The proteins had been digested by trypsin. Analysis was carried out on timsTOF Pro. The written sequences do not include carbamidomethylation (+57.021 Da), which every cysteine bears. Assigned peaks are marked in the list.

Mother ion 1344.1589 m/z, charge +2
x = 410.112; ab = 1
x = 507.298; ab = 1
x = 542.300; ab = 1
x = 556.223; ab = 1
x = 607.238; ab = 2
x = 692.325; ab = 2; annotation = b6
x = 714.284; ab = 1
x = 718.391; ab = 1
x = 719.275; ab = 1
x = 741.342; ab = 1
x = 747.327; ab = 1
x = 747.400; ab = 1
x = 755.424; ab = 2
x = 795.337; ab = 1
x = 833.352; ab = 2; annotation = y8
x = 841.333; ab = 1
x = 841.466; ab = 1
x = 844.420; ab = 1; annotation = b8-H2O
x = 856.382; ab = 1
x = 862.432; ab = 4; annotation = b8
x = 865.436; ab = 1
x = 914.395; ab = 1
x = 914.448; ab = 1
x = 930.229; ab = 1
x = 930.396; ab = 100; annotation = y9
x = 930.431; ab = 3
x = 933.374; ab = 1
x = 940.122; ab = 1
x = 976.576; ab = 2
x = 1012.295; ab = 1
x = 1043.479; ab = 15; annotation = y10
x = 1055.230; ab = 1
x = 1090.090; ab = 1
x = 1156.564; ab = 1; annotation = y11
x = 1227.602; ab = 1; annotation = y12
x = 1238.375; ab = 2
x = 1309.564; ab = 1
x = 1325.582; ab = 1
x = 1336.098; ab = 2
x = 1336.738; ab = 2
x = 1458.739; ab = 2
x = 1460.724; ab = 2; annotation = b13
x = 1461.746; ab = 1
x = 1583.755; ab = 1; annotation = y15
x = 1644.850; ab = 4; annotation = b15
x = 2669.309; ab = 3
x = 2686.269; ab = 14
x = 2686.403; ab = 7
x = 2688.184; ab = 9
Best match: QFSLDTGILEENIAILPPNGECSVA, strong
Modifications: only the fixed ones | Molecular formula: C117H187N29O41S | Calculated mass: 2686.3160 Da | Mass error: -4.7 ppm | Bonds covered: 8 of 24 | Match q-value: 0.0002 | Precursor neutral mass: 2686.303 Da | Order not shown by the fragments: Q1-T6, G7-I8, L9-E10, E11-I13, P18-A25